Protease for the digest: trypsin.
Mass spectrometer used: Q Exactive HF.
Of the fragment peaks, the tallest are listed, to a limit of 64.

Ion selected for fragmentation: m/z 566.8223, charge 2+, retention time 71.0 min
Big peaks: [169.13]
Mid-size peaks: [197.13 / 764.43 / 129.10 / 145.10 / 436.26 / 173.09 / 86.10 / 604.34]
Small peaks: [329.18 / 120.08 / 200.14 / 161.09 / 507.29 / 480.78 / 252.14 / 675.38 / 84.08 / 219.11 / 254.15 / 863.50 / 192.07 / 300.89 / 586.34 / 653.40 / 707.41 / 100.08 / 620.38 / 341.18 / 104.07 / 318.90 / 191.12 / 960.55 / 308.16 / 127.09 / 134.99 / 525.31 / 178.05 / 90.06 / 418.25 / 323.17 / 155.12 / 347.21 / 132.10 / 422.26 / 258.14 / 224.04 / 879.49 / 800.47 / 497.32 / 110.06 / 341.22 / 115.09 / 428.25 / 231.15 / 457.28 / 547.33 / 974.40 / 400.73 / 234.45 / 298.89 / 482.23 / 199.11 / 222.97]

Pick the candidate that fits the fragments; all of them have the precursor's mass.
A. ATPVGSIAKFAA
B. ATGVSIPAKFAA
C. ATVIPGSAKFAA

A, that is, ATPVGSIAKFAA.

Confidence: almost certain
Ion assignments: 84.08 = imm. K-NH3 | 86.10 = imm. L/I | 90.06 = y1 | 120.08 = imm. F | 145.10 = a2 | 161.09 = y2 | 173.09 = b2 | 252.14 = b3-H2O | 254.15 = int(PVG) | 258.14 = int(GSI) | 308.16 = y3 | 329.18 = int(GSIA) | 341.18 = int(PVGS) | 347.21 = int(AKF) | 418.25 = y4-H2O | 436.26 = y4 | 480.78 = y10^2 | 507.29 = y5 | 525.31 = int(PVGSIA) | 620.38 = y6 | 707.41 = y7 | 764.43 = y8 | 863.50 = y9 | 960.55 = y10